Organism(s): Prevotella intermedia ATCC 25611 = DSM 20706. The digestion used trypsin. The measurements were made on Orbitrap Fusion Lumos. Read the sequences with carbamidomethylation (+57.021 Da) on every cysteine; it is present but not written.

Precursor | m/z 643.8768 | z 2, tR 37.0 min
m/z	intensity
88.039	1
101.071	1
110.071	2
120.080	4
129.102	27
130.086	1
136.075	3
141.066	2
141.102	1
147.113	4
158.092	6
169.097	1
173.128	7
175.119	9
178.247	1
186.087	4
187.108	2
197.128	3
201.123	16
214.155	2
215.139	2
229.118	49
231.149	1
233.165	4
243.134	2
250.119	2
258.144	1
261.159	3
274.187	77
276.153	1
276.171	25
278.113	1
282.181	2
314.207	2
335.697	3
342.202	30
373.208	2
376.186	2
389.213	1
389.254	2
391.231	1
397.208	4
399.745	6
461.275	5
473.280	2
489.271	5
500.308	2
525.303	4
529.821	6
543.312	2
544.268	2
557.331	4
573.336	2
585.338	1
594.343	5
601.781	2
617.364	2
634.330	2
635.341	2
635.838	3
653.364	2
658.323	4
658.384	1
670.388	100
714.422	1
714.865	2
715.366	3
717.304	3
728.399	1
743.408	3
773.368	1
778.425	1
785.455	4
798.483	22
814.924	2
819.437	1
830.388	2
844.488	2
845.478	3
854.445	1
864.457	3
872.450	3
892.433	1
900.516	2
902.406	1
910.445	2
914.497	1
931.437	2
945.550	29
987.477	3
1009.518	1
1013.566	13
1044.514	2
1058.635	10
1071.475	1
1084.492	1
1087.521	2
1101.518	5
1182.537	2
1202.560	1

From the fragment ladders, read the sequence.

A precursor at m/z 643.8768 with charge 2+ means a neutral mass of 1285.739 Da.

y ions in order from the C-terminus, measured from water plus a proton (19.018):
y1 175.119: +156.101 = R
y2 274.187: +99.068 = V
y3 389.213: +115.026 = D
y5 573.336: +184.123 = perhaps A + L/I (order unknown)
y6 670.388: +97.052 = P
y7 798.483: +128.095 = K
y8 945.550: +147.067 = F
y9 1058.635: +113.085 = L/I
MH+ exceeds the last y ion by 228.11, corresponding to perhaps D + L/I, or E + V, or M + P (order unknown)

b series, reading in from the N-terminus, initial value a proton (1.007):
b2 229.118: +228.111 = perhaps D + L/I, or E + V, or M + P (order unknown)
b3 342.202: +113.084 = L/I
b4 489.271: +147.069 = F
b5 617.364: +128.093 = K
b6 714.422: +97.058 = P
b7 785.455: +71.033 = A
b9 1013.566: +228.111 = perhaps D + L/I, or E + V, or M + P (order unknown)
MH+ - H2O - last b ion: 255.17 = perhaps R + V (order unknown)

Across the two ladders, b 785.455 to the complement of y 389.213: 113.09 = L/I

Reading, N- to C-terminus: <228.111>LFKPALDVR (unresolved stretches are given as masses). Each L may be isoleucine.

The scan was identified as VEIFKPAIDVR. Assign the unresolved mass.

The gap of 228.111 is VE, calculated 228.111.
Its calculated mass is 1285.739 Da, and the precursor gives 1285.739.

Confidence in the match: secure, 99%
Labelled peaks: 88.039 = imm(D) | 120.080 = imm(F) | 141.102 = internal PA-28 | 158.092 = y1-17 | 169.097 = internal PA | 175.119 = y1 | 201.123 = a2 | 215.139 = internal EI-28 | 229.118 = b2 | 233.165 = internal IF-28 | 243.134 = internal EI | 261.159 = internal IF | 274.187 = y2 | 276.171 = internal FK | 282.181 = internal PAI | 314.207 = a3 | 335.697 = y6(2+) | 342.202 = b3 | 389.213 = y3 | 389.254 = internal IFK | 391.231 = y7-17(2+) | 397.208 = internal PAID | 399.745 = y7(2+) | 461.275 = a4 | 473.280 = y8(2+) | 489.271 = b4 | 529.821 = y9(2+) | 573.336 = y5 | 585.338 = y10-18(2+) | 594.343 = y10(2+) | 617.364 = b5 | 653.364 = y6-17 | 670.388 = y6 | 714.422 = b6 | 785.455 = b7 | 798.483 = y7 | 945.550 = y8 | 1013.566 = b9 | 1058.635 = y9
Further peaks fit a co-eluting peptide: QLLTLDNDPEK/2 at m/z 643.33, with 147.113 = y1 | 276.153 = y2 | 373.208 = y3 | 717.304 = y6 | 830.388 = y7 | 931.437 = y8 | 1044.514 = y9